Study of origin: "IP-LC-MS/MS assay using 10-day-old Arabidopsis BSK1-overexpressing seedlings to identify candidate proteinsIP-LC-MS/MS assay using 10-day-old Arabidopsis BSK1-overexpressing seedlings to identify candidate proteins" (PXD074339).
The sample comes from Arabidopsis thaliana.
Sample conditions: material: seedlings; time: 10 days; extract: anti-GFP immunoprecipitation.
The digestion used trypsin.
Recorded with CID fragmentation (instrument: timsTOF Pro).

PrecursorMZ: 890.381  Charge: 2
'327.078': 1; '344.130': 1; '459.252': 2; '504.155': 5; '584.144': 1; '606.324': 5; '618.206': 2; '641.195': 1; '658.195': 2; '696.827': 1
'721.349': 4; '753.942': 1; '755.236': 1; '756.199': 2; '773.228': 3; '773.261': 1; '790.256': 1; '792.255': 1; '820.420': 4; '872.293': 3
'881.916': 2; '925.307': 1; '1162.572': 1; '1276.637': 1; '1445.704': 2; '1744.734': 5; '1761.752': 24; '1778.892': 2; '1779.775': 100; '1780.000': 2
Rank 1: C(cam)NNDNGDVAVDFFHR
Certainty: high, 99%
Modifications: carbamidomethylation on C1
Theoretical neutral mass: 1778.7431 Da
Matched intensity: 73%
Bonds covered: 7 of 14
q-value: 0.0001
Observed mass: 1778.747 Da
Peak assignments: y3 +FHR 459.252, y4 +F 606.324, y5 +D 721.349, y6 +V 820.420, y10 1162.572, y11 +N 1276.637, b4 504.155, b5 +N 618.206, b7 +GD 790.256, b6-NH3 658.195, b7-NH3 773.228, b8-NH3 872.293, precursor 1779.775